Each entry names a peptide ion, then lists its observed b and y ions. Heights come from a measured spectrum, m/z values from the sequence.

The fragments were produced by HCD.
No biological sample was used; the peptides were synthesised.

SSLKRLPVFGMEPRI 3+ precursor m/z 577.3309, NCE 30
132.102 : 10 y1, 175.071 : 15 b2, 323.173 : 5 y5++, 343.221 : 10 b6++, 385.256 : 100 y3, 391.748 : 5 b7++, 425.218 : 15 y7++, 441.282 : 45 b8++, 514.298 : 20 y4, 514.816 : 30 b9++
543.327 : 10 b10++, 572.352 : 10 b5, 608.847 : 5 b11++, 645.339 : 20 y5, 657.871 : 20 y11++, 673.368 : 45 b12++, 685.436 : 10 b6, 702.360 : 90 y6, 721.919 : 50 y12++, 778.461 : 35 y13++
849.429 : 95 y7, 881.557 : 20 b8, 948.497 : 10 y8

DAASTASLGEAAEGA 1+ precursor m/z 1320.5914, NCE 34
147.076 : 2 y2, 187.071 : 28 b2, 258.108 : 100 b3, 276.119 : 11 y3, 345.140 : 27 b4, 347.156 : 16 y4, 418.193 : 16 y5, 446.188 : 15 b5, 517.225 : 36 b6, 547.236 : 4 y6
604.257 : 36 y7, 717.341 : 26 y8, 774.363 : 15 b9, 804.373 : 5 y9, 875.411 : 3 y10, 903.405 : 15 b10, 974.443 : 11 b11, 1045.480 : 4 b12, 1205.564 : 3 y14

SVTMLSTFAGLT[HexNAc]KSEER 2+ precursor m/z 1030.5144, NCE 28
175.119 : 28 y1, 187.108 : 28 b2, 288.155 : 88 b3, 304.162 : 48 y2, 419.196 : 72 b4, 433.204 : 15 y3, 520.236 : 46 y4, 532.280 : 49 b5, 648.331 : 20 y5, 1122.564 : 86 y8
1193.601 : 100 y9, 1340.669 : 56 y10, 1441.717 : 48 y11, 1528.749 : 67 y12, 1641.833 : 22 y13